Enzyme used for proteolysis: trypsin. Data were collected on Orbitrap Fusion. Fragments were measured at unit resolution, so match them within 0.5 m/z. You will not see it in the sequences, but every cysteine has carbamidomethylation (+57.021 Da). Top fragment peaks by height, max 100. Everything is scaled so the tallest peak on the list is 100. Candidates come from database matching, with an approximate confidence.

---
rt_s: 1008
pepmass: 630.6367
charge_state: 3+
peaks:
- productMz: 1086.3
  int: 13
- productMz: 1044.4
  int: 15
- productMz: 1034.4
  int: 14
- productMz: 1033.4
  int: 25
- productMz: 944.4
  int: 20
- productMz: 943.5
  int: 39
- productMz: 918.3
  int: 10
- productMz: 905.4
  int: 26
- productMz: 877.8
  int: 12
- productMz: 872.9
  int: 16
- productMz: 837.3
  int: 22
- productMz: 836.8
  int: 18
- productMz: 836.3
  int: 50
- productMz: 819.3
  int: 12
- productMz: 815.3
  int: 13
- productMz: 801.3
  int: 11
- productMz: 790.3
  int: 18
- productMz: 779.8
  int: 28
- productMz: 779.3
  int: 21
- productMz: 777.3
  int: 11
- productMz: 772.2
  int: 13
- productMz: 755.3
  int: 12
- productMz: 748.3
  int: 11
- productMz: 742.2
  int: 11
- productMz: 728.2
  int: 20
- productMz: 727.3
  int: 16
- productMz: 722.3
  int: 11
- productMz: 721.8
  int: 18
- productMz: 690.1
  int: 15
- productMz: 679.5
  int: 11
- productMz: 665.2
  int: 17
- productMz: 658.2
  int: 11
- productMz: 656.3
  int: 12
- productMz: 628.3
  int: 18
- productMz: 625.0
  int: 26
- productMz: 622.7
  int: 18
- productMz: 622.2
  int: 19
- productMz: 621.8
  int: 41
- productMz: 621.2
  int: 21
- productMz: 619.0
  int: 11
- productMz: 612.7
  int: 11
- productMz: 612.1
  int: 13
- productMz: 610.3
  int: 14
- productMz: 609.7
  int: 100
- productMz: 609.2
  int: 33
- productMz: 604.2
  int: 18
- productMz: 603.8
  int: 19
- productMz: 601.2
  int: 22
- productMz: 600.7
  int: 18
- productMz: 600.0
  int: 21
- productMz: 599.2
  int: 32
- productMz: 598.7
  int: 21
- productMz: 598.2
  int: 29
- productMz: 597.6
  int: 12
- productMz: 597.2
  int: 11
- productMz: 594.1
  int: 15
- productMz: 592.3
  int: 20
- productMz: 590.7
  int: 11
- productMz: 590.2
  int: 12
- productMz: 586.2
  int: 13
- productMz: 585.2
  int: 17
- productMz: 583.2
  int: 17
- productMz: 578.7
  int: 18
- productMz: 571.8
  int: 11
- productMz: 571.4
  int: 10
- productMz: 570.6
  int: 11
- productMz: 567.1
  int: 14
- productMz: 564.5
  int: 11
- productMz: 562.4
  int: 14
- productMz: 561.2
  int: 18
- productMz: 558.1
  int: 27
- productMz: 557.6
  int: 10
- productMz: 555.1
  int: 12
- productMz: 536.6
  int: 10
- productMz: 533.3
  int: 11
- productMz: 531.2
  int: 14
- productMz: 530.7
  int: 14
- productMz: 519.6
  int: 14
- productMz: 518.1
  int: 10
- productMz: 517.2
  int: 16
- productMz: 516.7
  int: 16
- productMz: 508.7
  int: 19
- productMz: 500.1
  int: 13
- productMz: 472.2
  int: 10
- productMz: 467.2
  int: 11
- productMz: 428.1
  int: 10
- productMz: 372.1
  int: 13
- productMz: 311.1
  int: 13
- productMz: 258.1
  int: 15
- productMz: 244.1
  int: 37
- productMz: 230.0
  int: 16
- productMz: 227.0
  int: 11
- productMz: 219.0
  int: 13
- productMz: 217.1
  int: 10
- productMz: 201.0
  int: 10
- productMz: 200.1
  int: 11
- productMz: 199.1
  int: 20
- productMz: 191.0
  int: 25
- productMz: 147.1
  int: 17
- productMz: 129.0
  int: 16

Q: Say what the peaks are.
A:
147.1 y1
244.1 y2
372.1 y3
500.1 y4
628.3 y5
727.3 y6
943.5 y8
472.2 y8 2+
536.6 y9 2+
721.8 y12 2+
779.3 y13 2+
836.3 y14 2+
219.0 b2
561.2 b5
819.3 b7
801.3 b7-H2O
944.4 y8 isotope

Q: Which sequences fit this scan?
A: {"M[Oxidation]ANDLEEQSEVQQKPK": 0.99}